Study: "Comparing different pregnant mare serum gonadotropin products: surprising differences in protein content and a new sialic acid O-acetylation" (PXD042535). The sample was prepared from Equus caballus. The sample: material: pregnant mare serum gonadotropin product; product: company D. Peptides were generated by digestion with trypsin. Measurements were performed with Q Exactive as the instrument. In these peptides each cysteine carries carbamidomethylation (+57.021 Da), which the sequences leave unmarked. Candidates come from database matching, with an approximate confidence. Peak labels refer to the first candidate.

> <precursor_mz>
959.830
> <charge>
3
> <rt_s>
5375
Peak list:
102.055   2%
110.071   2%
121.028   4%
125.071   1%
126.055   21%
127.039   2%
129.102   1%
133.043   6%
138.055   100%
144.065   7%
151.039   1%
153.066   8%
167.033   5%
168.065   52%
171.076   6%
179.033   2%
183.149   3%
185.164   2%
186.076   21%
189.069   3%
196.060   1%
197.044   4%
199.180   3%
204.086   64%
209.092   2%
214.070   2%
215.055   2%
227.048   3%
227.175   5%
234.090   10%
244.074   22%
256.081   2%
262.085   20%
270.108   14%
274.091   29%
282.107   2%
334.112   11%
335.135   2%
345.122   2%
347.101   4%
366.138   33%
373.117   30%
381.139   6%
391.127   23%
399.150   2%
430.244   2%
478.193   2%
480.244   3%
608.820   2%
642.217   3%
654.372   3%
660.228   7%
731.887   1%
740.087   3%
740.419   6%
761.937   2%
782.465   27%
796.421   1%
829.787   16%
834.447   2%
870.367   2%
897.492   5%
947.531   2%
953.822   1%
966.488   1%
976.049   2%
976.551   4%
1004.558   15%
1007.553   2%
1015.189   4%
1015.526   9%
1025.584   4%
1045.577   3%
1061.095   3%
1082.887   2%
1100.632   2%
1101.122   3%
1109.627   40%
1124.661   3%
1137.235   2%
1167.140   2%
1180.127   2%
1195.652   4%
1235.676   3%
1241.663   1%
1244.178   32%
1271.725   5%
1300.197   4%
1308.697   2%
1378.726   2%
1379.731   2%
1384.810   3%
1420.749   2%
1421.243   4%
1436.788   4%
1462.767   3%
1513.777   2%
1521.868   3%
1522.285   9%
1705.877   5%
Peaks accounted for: 430.244 y3; 782.465 y6; 897.492 y7; 1025.584 y8; 1124.661 y9; 1271.725 y10; 1384.810 y11; 1521.868 y12; 947.531 y16^2; 976.049 y17^2; 1004.558 y18^2; 1061.095 y19^2; 1109.627 y20^2; 1167.140 y21^2; 1195.652 y22^2; 1244.178 y23^2; 829.787 y23^3; 1308.697 y24^2; 262.085 b2; 391.127 b3; 660.228 b6; 870.367 b8; 129.102 y1-H2O; 1101.122 y20-NH3^2; 244.074 b2-H2O; 373.117 b3-H2O; 642.217 b6-H2O; 133.043 a1; 234.090 a2; 953.822 parent-H2O^3; 270.108 int(PGD); 399.150 int(EPGD); 480.244 int(PGDPL); 102.055 imm. E; 110.071 imm. H; 976.551 y17^2+i
Assignment: CTEPGDPLGGSATIHLFVKDPVRPWK - 0.99
Formula: C130H201N35O37S; Matched intensity: 39%; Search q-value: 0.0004; Protein: Macrophage colony-stimulating factor 1 receptor (CSF1R, A0A9L0S2G1); Location: 84-109; Measured neutral mass: 2876.468 Da; Order not fixed by the main ion series: C1-T2, S11-I14, P21-R23, P24-K26